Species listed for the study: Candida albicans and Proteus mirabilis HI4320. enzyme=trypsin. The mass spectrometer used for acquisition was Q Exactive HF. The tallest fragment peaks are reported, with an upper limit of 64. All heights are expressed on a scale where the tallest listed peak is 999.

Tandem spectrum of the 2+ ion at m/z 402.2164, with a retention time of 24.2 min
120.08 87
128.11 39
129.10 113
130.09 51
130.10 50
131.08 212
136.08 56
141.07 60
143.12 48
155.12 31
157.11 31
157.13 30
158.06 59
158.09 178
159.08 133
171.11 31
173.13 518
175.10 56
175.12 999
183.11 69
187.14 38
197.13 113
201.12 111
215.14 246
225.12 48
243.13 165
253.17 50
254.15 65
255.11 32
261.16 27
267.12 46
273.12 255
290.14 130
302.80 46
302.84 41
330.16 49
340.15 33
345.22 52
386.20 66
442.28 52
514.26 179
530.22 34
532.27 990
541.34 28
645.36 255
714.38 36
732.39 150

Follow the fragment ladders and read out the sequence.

Precursor m/z 402.2164 at 2+ works out to 802.418 Da neutral mass.

y series, C-terminal end first, starting from the mass of water plus a proton (19.018):
y1 175.12: +156.10 = R
y2 290.14: +115.02 = D
y4 532.27: +242.13 = a gap, perhaps E + L/I, or K + N
y5 645.36: +113.09 = L/I
y6 732.39: +87.03 = S
Beyond the last y ion, up to the whole peptide (MH+): 71.04 = A

Combined: ASL[242.13]DR. These steps give only the mass of each gap. L is written for L/I.

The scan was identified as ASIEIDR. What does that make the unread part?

242.13 Da is EI, whose residues add up to 242.127.
Calculated mass 802.418 Da; observed 802.418 Da.

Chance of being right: 99%
Peak annotations: y1+ (175.12); y2+ (290.14); y4+ (532.27); y5+ (645.36); y6+ (732.39); b2+ (159.08); y1-H2O+ (157.11); y1-NH3+ (158.09); y2-NH3+ (273.12); y3-NH3+ (386.20); y4-H2O+ (514.26); y6-H2O+ (714.38); b2-H2O+ (141.07); b3-H2O+ (254.15); a2+ (131.08); internal SI-CO (173.13); internal SI-H2O (183.11); internal SI (201.12); internal IE-CO (215.14); internal IE-H2O (225.12); internal IE (243.13); internal SIE (330.16)